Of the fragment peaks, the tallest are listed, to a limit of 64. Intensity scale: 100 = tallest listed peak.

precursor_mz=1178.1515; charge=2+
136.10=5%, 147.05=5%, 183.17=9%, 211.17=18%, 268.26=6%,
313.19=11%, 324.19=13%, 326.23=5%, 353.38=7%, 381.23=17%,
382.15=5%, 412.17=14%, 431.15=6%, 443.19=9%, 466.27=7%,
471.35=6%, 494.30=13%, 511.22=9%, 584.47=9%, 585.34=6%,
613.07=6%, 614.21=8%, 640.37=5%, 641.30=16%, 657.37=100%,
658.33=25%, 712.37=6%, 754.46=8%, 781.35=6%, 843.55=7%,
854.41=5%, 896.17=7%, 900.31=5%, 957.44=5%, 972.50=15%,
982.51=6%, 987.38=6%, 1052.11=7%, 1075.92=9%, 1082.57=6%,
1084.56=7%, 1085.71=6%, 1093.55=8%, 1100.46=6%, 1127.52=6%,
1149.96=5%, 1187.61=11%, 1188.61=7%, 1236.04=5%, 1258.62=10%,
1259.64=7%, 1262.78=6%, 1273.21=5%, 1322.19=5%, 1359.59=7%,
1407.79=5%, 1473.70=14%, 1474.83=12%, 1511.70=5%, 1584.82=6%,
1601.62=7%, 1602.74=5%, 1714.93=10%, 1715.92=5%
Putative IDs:
  GIPLLFLQNTASQESVPTNVVK [almost certain]
Modified residues: none
Formula: C106H175N27O33
Error: +1.6 ppm
Share of listed intensity explained: 56%
Observed mass: 2354.288 Da
What each peak is: 147.05 is y1; 657.37 is y6; 843.55 is y8; 972.50 is y9; 1100.46 is y10; 1187.61 is y11; 1258.62 is y12; 1359.59 is y13; 1473.70 is y14; 1714.93 is y16; 268.26 is b3; 381.23 is b4; 494.30 is b5; 641.30 is b6; 754.46 is b7; 640.37 is y6-NH3; 1082.57 is y10-H2O; 1584.82 is y15-NH3; 353.38 is a4; 466.27 is a5; 382.15 is b4 iso1; 658.33 is y6 iso1; 1188.61 is y11 iso1; 1259.64 is y12 iso1; 1474.83 is y14 iso1; 1715.92 is y16 iso1

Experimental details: This one is from Xenopus laevis. For digestion, trypsin was used. Tandem mass spectra were obtained on Orbitrap Fusion by means of HCD fragmentation. Fragment tolerance: 0.5 m/z.